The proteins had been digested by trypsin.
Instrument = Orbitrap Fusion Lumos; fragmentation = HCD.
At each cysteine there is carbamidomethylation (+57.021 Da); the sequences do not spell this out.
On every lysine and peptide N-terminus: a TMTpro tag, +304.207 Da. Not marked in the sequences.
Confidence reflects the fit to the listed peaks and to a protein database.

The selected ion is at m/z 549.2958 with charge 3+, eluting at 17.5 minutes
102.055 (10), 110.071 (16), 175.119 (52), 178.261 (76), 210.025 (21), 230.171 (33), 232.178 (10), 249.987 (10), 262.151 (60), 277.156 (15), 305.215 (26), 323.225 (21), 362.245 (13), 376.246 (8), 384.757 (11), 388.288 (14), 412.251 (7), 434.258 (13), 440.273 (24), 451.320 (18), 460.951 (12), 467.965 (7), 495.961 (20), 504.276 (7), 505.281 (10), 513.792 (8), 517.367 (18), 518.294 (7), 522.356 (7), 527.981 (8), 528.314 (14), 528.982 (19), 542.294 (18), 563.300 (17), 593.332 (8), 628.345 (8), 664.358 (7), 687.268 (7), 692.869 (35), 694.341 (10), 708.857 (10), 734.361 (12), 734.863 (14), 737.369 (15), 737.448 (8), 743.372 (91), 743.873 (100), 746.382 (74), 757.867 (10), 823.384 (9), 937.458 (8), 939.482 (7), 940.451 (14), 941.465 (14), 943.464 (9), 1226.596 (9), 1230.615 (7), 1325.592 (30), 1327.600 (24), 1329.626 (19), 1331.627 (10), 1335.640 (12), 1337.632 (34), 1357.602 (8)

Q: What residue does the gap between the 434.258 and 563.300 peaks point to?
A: Gap: 129.042 | Match: glutamate (E) | Residue mass: 129.043

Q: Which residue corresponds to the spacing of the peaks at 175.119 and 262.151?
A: Peak-to-peak difference 87.032; matches serine (S), residue mass 87.032.

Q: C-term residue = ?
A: R, arginine.

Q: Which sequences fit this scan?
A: EEMEKESR (confidence 99%)

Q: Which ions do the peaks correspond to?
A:
imm. E	102.055
y1	175.119
y2	262.151
whole tag	305.215
y4^2+	412.251
b1	434.258
y6^2+	542.294
b2	563.300
b5^2+	628.345
b6^2+	692.869
b3	694.341
b4	823.384

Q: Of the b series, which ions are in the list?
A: b1, b2, b3, b4, b5 and b6.

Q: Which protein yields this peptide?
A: Actin-binding LIM protein 1 (Ablim1, Q8K4G5), residues 705 to 712.

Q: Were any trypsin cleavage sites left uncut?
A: It contains 1, located after K5.

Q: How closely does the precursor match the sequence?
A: The m/z should be 549.2952 in theory, so the error is +1.1 ppm.